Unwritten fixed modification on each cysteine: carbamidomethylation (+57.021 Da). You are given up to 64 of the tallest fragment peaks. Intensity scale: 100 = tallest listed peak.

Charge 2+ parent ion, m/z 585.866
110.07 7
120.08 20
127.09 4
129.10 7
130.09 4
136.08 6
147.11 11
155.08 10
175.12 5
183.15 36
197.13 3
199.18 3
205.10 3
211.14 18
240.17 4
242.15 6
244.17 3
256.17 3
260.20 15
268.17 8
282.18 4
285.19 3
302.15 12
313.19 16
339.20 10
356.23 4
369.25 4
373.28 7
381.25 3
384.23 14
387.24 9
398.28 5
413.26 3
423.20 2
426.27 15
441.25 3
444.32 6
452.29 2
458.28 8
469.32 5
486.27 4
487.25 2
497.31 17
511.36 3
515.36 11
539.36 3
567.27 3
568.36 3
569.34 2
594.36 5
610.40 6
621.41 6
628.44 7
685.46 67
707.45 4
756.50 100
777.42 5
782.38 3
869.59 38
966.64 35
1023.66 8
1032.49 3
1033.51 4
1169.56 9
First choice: FGPLAGLAAILK
Chance of being right: 0.99
Calculated mass: 1169.7172 Da; Intensity explained: 74%; From protein: Tubulin-specific chaperone D (g.30995, A0A1B6H2V7); Position in protein: 241-252; Neutral mass: 1169.717 Da
Marked peaks:
- 120.08: immonium F
- 127.09: internal-GP-28
- 129.10: y1-18
- 130.09: y1-17
- 147.11: y1
- 155.08: internal-GP
- 183.15: internal-PL-28
- 205.10: b2
- 211.14: internal-PL
- 242.15: internal-LAG
- 256.17: internal-LAA
- 260.20: y2
- 268.17: internal-GPL
- 282.18: internal-PLA
- 302.15: b3
- 313.19: internal-AGLA
- 339.20: internal-GPLA
- 369.25: internal-LAAI
- 373.28: y3
- 444.32: y4
- 452.29: internal-PLAGL
- 458.28: a5
- 486.27: b5
- 515.36: y5
- 628.44: y6
- 685.46: y7
- 756.50: y8
- 869.59: y9
- 966.64: y10
- 1023.66: y11

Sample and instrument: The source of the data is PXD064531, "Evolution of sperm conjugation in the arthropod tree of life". Conditions of this sample: organism: Cuerna striata; material: spermatostyles (pooled from several males); extract: SDS-PAGE gel slice, in-gel tryptic digest; fraction: gel slice 2. For digestion, trypsin was used. Spectra from Orbitrap Fusion Lumos.